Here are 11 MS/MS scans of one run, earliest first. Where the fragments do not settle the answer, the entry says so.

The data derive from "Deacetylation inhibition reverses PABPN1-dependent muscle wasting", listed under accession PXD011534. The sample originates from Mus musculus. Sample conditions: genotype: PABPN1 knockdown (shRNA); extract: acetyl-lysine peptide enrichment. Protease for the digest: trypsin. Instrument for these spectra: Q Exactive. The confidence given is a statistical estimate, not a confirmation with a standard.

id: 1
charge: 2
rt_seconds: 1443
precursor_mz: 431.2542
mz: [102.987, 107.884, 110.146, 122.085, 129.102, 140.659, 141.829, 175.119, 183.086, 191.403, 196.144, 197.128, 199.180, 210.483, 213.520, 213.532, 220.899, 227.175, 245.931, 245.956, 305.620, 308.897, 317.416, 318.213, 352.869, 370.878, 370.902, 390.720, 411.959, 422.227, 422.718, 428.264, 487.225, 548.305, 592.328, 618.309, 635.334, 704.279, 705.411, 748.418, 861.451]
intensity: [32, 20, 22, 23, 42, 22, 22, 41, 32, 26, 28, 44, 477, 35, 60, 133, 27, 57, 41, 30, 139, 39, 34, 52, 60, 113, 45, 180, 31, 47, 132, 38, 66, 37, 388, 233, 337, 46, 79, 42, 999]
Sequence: IISTEK(carb)K, 85%
Modified residues: carbamylation on K6; Precursor mass error: -3.3 ppm; Order not fixed by the main ion series: T4-E5, K6-K7
Marked peaks: 129.102 y1-H2O, 199.180 a2, 227.175 b2, 318.213 y2, 548.305 y4, 618.309 y5-NH3, 635.334 y5, 748.418 y6

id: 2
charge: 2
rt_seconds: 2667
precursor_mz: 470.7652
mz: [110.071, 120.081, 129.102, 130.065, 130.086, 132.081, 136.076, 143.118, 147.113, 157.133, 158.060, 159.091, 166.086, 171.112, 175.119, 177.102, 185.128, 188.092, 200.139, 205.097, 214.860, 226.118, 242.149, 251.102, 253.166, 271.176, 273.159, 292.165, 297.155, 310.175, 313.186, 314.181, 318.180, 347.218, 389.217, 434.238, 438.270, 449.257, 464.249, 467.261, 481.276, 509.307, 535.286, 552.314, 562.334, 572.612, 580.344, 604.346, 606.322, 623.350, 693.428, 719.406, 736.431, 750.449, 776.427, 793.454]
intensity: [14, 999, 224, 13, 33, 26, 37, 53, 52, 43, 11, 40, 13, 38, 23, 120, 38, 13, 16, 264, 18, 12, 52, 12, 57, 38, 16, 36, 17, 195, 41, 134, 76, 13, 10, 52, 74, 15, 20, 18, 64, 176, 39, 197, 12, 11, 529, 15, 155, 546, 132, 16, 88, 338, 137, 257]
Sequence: FGIAAK(carb)YK, 90%
Modified residues: carbamylation on K6; Precursor mass error: -2.1 ppm; Order not fixed by the main ion series: none
Marked peaks: 120.081 immonium F, 129.102 y1-H2O, 130.086 y1-NH3, 136.076 immonium Y, 143.118 internal GI-CO, 147.113 y1, 157.133 internal IA-CO, 171.112 internal GI, 177.102 a2, 185.128 internal IA, 205.097 b2, 242.149 internal GIA, 292.165 y2-H2O, 310.175 y2, 313.186 internal GIAA, 314.181 internal AAK(carb), 318.180 b3, 389.217 b4, 464.249 y3-NH3, 481.276 y3, 535.286 y4-NH3, 552.314 y4, 606.322 y5-NH3, 623.350 y5, 719.406 y6-NH3, 736.431 y6, 776.427 y7-NH3, 793.454 y7

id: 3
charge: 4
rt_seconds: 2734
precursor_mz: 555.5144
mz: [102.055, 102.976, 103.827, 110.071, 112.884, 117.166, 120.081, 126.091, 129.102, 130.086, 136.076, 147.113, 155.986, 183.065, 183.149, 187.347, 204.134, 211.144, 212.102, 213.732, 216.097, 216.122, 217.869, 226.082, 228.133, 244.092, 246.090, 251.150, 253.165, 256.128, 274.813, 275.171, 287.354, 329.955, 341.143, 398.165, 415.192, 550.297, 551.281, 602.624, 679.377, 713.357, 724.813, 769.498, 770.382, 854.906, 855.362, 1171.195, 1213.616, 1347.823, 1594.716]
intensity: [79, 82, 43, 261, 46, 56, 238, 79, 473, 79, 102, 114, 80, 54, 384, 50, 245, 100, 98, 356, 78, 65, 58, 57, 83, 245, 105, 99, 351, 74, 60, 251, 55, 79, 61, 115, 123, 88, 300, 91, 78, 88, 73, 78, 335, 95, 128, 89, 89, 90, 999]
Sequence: NEK(ac)PLTSDDHC(cam)SLKFEAGK at M+1, 85%; else NEKPLTSDDHC(cam)SLK(ac)FEAGK at M+1, 5%
The doubt is over which residue is modified.
Modified residues: acetylation on K3 and carbamidomethylation on C11; Order not fixed by the main ion series: N1-E2, K3-P4, T6-L13, F15-E16
Marked peaks for the first candidate: 102.055 immonium E, 110.071 immonium H, 120.081 immonium F, 126.091 immonium K(ac)-NH3, 129.102 y1-H2O, 130.086 y1-NH3, 147.113 y1, 204.134 y2, 216.097 a2, 226.082 b2-H2O, 244.092 b2, 256.128 b4++, 275.171 y3, 551.281 y5, 679.377 y6, 1594.716 y14

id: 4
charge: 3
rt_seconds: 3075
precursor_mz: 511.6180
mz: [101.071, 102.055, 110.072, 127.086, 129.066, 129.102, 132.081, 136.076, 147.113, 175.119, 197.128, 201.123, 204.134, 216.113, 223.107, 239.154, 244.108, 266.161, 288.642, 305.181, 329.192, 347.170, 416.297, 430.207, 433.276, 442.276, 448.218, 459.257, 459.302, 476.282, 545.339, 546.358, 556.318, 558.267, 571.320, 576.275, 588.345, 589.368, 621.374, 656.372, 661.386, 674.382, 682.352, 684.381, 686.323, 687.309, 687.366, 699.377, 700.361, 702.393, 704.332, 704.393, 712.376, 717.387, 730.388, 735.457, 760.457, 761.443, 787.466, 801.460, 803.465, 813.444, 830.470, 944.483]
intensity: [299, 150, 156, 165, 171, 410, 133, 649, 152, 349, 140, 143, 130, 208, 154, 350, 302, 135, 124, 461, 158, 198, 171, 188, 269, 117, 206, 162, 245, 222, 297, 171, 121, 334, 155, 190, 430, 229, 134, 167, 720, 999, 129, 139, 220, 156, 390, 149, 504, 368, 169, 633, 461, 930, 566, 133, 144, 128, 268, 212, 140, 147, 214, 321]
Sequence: KHTLSYVDIK(carb)TGK, 90%
Modified residues: carbamylation on K10; Precursor mass error: -2.4 ppm; Order not fixed by the main ion series: K1-H2, T3-Y6
Marked peaks: 110.072 immonium H, 129.102 y1-H2O, 136.076 immonium Y, 147.113 y1, 204.134 y2, 266.161 b2, 305.181 y3, 459.257 y4-NH3, 476.282 y4, 589.368 y5, 687.366 y6-NH3, 702.393 a6, 704.393 y6, 712.376 b6-H2O, 730.388 b6, 803.465 y7, 944.483 b8

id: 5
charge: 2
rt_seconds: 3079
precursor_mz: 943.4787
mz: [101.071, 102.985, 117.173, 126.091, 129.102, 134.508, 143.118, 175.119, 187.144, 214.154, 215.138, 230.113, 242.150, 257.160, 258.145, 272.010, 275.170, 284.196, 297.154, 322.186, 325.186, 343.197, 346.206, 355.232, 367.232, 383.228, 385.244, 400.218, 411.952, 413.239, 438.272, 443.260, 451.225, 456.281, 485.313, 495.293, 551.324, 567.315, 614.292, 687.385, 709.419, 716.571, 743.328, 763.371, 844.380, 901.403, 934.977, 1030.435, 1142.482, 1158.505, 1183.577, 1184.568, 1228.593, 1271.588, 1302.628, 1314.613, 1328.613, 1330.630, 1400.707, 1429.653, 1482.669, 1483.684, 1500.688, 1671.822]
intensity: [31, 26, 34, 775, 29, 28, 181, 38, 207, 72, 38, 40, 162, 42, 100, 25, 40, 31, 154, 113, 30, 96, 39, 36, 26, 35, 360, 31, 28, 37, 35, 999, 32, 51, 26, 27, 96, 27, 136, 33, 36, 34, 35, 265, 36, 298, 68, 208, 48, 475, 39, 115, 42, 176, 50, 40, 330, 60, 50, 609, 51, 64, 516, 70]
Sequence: TLK(ac)ATGLQEGTEYEFR at M+1, 90%
Modified residues: acetylation on K3; Order not fixed by the main ion series: T1-L2, Q8-E9
Marked peaks: 101.071 immonium Q, 126.091 immonium K(ac)-NH3, 143.118 immonium K(ac), 175.119 y1, 187.144 a2, 214.154 internal K(ac)A-CO, 215.138 b2, 230.113 internal ATG, 242.150 internal K(ac)A, 284.196 internal LK(ac), 322.186 y2, 325.186 internal K(ac)AT-H2O, 343.197 internal K(ac)AT, 355.232 internal LK(ac)A, 367.232 b3-H2O, 385.244 b3, 400.218 internal K(ac)ATG, 438.272 b4-H2O, 451.225 y3, 456.281 b4, 614.292 y4, 709.419 b7-H2O, 743.328 y5, 844.380 y6, 901.403 y7, 1158.505 y9, 1271.588 y10, 1328.613 y11, 1429.653 y12, 1482.669 y13-H2O, 1483.684 y13-H2O M+1, 1500.688 y13

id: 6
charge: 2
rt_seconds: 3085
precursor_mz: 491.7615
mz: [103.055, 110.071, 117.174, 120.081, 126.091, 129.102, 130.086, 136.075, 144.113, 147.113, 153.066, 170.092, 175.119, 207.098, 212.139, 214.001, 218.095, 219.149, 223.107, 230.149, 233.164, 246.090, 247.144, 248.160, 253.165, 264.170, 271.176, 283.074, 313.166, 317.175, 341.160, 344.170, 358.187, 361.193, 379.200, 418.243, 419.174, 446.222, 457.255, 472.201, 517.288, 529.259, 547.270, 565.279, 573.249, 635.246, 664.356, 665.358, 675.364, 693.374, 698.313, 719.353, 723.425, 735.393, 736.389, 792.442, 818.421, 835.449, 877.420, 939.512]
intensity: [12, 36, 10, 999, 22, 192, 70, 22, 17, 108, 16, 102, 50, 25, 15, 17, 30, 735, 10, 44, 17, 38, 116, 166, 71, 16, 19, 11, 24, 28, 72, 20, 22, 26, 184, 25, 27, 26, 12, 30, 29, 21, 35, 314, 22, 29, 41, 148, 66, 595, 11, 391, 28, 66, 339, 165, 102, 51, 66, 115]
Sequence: FVK(carb)WMTK, 90%
Modified residues: carbamylation on K3; Precursor mass error: -2.2 ppm; Order not fixed by the main ion series: none
Marked peaks: 120.081 immonium F, 129.102 y1-H2O, 130.086 y1-NH3, 147.113 y1, 219.149 a2, 230.149 y2-H2O, 247.144 b2, 248.160 y2, 271.176 internal VK(carb), 358.187 internal K(carb)W, 361.193 y3-H2O, 379.200 y3, 418.243 b3, 419.174 internal WMT, 457.255 internal VK(carb)W, 547.270 y4-H2O, 565.279 y4, 719.353 y5-NH3, 818.421 y6-NH3, 835.449 y6

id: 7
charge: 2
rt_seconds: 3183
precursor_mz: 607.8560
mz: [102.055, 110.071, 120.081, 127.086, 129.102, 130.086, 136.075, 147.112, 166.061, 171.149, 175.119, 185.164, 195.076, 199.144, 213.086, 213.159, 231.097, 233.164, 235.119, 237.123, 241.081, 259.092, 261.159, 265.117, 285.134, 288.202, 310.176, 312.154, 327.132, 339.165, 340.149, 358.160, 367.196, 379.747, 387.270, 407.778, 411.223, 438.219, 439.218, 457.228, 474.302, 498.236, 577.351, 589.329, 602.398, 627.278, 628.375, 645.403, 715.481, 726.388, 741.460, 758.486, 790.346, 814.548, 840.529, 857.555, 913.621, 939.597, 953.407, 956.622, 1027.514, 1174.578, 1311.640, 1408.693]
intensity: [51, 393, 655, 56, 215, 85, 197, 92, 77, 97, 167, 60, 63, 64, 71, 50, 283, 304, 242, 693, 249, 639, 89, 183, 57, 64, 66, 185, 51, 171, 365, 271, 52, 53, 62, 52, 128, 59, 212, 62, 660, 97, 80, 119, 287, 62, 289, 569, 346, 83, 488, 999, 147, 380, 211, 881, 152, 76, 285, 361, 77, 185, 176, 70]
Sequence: EEVVLK(carb)SVLR, 90%
Modified residues: carbamylation on K6; Precursor mass error: -4.6 ppm; Order not fixed by the main ion series: none
Marked peaks: 102.055 a1, 171.149 internal VV-CO, 175.119 y1, 185.164 internal VL-CO, 199.144 internal VV, 213.159 internal VL, 231.097 a2, 241.081 b2-H2O, 259.092 b2, 288.202 y2, 340.149 b3-H2O, 358.160 b3, 379.747 y6++, 387.270 y3, 439.218 b4-H2O, 457.228 b4, 474.302 y4, 628.375 y5-NH3, 645.403 y5, 741.460 y6-NH3, 758.486 y6, 840.529 y7-NH3, 857.555 y7, 939.597 y8-NH3, 956.622 y8

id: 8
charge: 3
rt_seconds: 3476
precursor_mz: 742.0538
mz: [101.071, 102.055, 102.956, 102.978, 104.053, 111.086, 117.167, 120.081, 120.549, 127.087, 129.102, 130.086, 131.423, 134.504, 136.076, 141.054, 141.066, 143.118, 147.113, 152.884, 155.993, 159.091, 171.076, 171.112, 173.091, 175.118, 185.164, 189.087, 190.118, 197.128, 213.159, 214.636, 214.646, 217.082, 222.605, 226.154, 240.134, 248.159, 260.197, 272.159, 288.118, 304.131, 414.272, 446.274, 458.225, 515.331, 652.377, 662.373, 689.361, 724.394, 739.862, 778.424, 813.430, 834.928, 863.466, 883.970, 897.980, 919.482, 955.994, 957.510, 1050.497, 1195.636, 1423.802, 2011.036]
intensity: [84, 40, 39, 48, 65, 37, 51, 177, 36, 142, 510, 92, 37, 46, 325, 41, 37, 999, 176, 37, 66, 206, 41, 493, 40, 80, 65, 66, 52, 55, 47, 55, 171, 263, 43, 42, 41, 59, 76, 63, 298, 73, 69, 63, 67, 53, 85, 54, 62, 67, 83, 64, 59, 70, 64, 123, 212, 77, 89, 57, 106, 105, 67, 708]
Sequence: AVTDAVSDVK(ac)YKEDLTWLK at M+1, 85%
Modified residues: acetylation on K10; Order not fixed by the main ion series: A1-V2, D4-A5, V6-K10, Y11-T16
Marked peaks: 102.055 immonium E, 129.102 y1-H2O, 130.086 y1-NH3, 136.076 immonium Y, 143.118 a2, 147.113 y1, 159.091 immonium W, 171.112 b2, 260.197 y2, 272.159 b3, 288.118 internal TDA, 446.274 y3, 458.225 b5, 724.394 y11-NH3++, 1195.636 y9

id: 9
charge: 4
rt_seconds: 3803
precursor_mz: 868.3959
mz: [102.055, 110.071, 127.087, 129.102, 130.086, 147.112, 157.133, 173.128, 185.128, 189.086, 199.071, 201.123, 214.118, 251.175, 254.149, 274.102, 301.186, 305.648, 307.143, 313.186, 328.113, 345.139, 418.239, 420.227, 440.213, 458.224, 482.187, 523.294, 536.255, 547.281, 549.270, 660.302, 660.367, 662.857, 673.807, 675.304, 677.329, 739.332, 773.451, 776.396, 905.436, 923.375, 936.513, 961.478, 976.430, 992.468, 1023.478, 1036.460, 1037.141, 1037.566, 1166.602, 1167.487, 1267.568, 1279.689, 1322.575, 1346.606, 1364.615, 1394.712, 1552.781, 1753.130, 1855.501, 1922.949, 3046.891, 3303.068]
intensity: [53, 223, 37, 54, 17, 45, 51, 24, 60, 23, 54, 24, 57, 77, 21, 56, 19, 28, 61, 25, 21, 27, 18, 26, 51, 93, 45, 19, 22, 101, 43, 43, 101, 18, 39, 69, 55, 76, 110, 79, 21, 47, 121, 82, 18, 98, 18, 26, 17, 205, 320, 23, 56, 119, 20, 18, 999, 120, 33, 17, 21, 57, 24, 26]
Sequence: ESEK(ac)ENYLSEHC(cam)PPLHIPGSMSEVQELC(cam)K at M+1, 50%; else ESEK(ac)EN(deam)YLSEHC(cam)PPLHIPGSMSEVQELC(cam)K, 40%
Either deamidation, or the instrument picked a heavier isotope.
Marked peaks for the first candidate: 102.055 a1, 110.071 immonium H, 129.102 y1-H2O, 130.086 y1-NH3, 147.112 y1, 173.128 internal LS-CO, 189.086 a2, 199.071 b2-H2O, 201.123 internal LS, 307.143 y2, 328.113 b3-H2O, 420.227 y3, 549.270 y4, 660.302 y5-NH3, 673.807 y12-H2O++, 677.329 y5, 776.396 y6, 905.436 y7, 961.478 y17++, 992.468 y8, 1267.568 y11, 1346.606 y12-H2O, 1364.615 y12

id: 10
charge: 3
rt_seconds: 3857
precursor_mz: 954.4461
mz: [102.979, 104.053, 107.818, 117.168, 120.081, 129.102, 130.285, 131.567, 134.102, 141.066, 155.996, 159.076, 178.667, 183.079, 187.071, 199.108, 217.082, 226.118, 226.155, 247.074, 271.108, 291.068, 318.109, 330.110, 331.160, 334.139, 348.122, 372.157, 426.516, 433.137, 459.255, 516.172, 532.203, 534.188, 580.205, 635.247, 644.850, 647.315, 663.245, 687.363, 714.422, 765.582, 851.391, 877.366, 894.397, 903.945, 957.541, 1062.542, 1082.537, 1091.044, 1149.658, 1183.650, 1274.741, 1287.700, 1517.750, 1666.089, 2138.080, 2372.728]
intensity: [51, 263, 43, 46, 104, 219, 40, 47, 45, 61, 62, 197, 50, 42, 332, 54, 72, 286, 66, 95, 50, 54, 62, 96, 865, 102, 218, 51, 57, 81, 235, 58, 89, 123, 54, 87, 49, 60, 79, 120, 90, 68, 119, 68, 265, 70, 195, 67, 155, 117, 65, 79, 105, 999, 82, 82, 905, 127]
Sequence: GEMDTFPTFK(ac)FDDPKFEVIDKPQS at M+1, 90%
Modified residues: acetylation on K10; Order not fixed by the main ion series: G1-E2, F6-F11, P14-K15, F16-V18, I19-D20, P22-S24
Marked peaks: 104.053 immonium M, 120.081 immonium F, 159.076 a2, 187.071 b2, 199.108 internal PT, 217.082 y2-NH3, 226.118 internal PQ, 226.155 internal PK, 247.074 internal MD, 318.109 b3, 330.110 internal MDT-H2O, 331.160 y3, 348.122 internal MDT, 433.137 b4, 459.255 y4, 516.172 b5-H2O, 534.188 b5, 663.245 b6-H2O, 687.363 y6, 1062.542 y9, 1287.700 y11, 1517.750 y13

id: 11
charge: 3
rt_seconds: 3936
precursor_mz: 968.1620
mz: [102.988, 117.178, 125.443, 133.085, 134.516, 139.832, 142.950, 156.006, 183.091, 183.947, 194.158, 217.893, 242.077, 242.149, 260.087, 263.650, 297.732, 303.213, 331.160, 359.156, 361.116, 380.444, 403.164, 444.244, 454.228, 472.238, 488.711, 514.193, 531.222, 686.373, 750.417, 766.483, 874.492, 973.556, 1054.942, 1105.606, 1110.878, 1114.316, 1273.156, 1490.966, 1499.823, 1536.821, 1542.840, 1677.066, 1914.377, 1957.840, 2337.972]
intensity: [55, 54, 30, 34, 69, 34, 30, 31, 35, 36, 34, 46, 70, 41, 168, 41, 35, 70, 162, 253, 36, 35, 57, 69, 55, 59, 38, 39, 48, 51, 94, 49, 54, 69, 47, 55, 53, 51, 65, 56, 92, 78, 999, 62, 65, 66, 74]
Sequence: GSDVILQC(cam)EISGTPPFEVVWVK(carb)DRK, 35%
Marked peaks: 242.077 b3-H2O, 242.149 internal LQ, 260.087 b3, 303.213 y2, 331.160 a4, 359.156 b4, 403.164 internal C(cam)EI, 444.244 a5, 454.228 b5-H2O, 472.238 b5, 531.222 internal LQC(cam)E, 874.492 y6, 973.556 y7, 1542.840 y12